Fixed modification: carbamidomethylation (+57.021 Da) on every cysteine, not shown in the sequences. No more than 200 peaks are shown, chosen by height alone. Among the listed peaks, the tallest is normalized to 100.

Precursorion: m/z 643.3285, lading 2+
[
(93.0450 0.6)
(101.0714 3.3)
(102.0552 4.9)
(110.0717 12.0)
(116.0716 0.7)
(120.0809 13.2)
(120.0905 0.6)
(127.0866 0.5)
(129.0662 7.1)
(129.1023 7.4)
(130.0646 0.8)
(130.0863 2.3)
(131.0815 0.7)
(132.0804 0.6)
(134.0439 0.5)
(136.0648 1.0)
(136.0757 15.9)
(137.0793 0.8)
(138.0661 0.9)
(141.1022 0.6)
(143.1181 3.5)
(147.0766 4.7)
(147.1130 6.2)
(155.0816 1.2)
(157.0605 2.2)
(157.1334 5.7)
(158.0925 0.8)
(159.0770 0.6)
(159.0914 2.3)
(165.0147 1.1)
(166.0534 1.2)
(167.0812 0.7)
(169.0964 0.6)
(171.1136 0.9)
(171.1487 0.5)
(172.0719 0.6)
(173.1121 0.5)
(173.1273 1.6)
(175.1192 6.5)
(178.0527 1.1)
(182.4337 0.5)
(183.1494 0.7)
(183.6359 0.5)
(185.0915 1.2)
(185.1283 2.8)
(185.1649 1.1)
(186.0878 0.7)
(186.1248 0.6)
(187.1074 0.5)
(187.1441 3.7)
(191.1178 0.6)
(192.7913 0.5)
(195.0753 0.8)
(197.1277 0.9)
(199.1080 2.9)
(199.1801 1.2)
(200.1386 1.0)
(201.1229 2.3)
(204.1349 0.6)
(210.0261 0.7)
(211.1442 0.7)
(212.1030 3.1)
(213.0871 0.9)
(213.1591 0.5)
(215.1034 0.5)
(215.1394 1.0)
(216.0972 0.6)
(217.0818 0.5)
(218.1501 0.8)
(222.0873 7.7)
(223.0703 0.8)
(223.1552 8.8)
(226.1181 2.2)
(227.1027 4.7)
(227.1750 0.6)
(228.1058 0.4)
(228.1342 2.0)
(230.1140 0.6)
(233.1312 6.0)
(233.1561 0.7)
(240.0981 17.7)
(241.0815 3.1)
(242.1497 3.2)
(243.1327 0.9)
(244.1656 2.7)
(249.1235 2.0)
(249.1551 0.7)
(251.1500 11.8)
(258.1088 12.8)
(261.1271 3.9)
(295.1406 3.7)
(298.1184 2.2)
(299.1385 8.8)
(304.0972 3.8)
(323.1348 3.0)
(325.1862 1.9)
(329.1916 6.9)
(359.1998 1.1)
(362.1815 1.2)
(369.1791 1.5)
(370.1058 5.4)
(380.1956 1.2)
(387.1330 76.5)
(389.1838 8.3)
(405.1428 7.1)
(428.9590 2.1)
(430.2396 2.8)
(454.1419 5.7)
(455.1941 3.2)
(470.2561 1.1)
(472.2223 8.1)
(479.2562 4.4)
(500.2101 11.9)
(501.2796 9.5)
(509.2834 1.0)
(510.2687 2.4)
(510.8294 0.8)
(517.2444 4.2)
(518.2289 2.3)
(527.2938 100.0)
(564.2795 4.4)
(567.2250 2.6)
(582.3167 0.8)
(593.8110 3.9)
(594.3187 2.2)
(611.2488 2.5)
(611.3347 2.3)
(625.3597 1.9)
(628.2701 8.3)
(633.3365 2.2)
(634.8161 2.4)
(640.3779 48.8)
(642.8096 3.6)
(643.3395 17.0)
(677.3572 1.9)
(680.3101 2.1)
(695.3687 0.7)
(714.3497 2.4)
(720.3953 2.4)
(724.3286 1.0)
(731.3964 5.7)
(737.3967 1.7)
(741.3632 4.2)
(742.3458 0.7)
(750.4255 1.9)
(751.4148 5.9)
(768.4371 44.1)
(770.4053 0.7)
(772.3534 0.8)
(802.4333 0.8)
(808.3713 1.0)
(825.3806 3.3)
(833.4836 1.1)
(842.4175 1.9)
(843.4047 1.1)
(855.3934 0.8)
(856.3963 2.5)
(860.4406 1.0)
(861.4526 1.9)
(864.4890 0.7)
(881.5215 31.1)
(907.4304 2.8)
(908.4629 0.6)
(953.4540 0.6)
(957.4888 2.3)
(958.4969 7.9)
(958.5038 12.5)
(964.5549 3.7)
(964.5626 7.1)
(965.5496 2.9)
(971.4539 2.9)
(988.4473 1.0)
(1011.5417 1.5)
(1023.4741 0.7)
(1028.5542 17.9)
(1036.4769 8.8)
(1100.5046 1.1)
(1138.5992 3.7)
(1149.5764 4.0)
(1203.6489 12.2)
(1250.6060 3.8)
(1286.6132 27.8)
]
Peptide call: EQM[Oxidation]LQLPTGPR (prob. 90%)
PTMs: oxidation on M3; Monoisotopic mass: 1284.6496 Da; Mass error: -5.6 ppm; Bond coverage: 8 of 10; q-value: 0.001; Order not shown by the fragments: E1-Q2, G9-P10
Marked peaks: 527.29 y5; 387.13 b3-H2O; 640.38 y6; 768.44 y7; 881.52 y8; 1028.55 y9; 240.10 b2-H2O; 258.11 b2; 389.18 QM[Oxidation]L internal; 628.27 b5-H2O; 405.14 b3; 329.19 y3; 175.12 y1; 233.13 M[Oxidation]L-CO internal; 751.41 y7-NH3; 102.06 a1; 517.24 QM[Oxidation]LQ internal; 741.36 b6-H2O; 261.13 M[Oxidation]L internal; 964.55 y9-CH4SO; 1138.60 y10-H2O; 101.07 imm. Q; 242.15 LQ internal; 241.08 b2-NH3; 965.55 y9-CH4SO isotope; 199.11 PT internal; 430.24 y4; 634.82 precursor-NH3 2+; 510.27 y5-NH3; 518.23 b4; 611.33 precursor-CH4SO 2+; 750.43 y7-H2O; 155.08 GP internal; 509.28 y5-H2O; 171.11 PT-CO internal; 158.09 y1-NH3; 742.35 b6-NH3; 864.49 y8-NH3; 131.08 TG-CO internal; 695.37 b6-CH4SO; 183.15 LP-CO internal; 211.14 LP internal; 230.11 a2; 159.08 TG internal; 127.09 GP-CO internal

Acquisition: The specimen is from Arabidopsis thaliana. Sample conditions: strain: Col-0; material: root; treatment: biotin 150 µM, 1 h; extract: streptavidin pull-down of biotinylated proteins. Protein digestion was performed with trypsin. MS instrument: Q Exactive HF. The software merged each recognised isotope cluster into one peak at charge 1.